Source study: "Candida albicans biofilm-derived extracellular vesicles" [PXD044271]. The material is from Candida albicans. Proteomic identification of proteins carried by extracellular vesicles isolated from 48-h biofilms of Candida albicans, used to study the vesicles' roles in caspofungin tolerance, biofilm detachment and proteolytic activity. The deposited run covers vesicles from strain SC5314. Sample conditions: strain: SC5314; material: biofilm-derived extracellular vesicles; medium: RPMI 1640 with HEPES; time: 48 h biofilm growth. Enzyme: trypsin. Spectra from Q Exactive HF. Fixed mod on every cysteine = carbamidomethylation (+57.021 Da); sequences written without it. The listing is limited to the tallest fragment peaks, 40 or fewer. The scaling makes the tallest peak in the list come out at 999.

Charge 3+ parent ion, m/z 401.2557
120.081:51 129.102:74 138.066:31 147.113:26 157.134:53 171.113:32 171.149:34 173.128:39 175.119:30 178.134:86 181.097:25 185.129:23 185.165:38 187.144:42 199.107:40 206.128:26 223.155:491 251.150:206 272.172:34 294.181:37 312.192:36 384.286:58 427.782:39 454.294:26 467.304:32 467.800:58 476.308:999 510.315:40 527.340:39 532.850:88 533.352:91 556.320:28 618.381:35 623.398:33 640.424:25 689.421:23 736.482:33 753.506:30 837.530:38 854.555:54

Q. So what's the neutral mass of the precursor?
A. Multiplying (m/z − 1.00728) by 3 gives a neutral mass of 1200.745 Da.

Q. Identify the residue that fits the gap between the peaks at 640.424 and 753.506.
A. Observed 113.082, residue mass 113.084, matched to leucine or isoleucine (L/I).

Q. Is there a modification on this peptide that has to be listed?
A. Negative.

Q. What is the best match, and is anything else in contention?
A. HIPTLIVRPR - near certain, 99%

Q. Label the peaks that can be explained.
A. y1 = 175.119, y2 = 272.172, y4 = 527.340, y5 = 640.424, y6 = 753.506, y7 = 854.555, y7^2+ = 427.782, y8^2+ = 476.308, y9^2+ = 532.850, b2 = 251.150, y3-17^2+ = 206.128, y4-17 = 510.315, y5-17 = 623.398, y6-17 = 736.482, y7-17 = 837.530, y8-18^2+ = 467.304, y8-17^2+ = 467.800, a2 = 223.155, PT-28 internal = 171.113, PT-18 internal = 181.097, PT internal = 199.107, IPT-18 internal = 294.181, IPT internal = 312.192, y9^2+ M+1 = 533.352